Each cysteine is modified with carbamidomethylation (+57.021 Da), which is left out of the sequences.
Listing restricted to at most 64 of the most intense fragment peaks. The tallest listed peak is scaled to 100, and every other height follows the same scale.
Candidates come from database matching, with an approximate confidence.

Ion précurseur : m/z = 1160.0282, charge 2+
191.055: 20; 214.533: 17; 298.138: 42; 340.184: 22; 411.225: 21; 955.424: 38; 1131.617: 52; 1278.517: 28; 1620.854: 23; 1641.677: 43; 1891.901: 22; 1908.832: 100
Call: APELPAVSEFSTSETMGHSADR
Posterior probability: 0.60
Next best: something else, 0.40
Peaks accounted for: 298.14 b3, 340.18 int. PEL, 411.23 b4, 1641.68 y15, 1908.83 y18

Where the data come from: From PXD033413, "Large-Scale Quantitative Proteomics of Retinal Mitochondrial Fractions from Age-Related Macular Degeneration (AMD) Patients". The sample was taken from Homo sapiens. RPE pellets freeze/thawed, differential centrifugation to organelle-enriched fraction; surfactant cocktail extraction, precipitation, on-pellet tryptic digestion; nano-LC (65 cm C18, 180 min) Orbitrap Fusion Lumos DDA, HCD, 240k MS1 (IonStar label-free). Sample conditions: material: retinal pigment epithelium, organelle-enriched fraction; clinical group: early AMD (Minnesota Grading System stage 2). The sample was digested using trypsin. Acquisition was done on Orbitrap Fusion Lumos.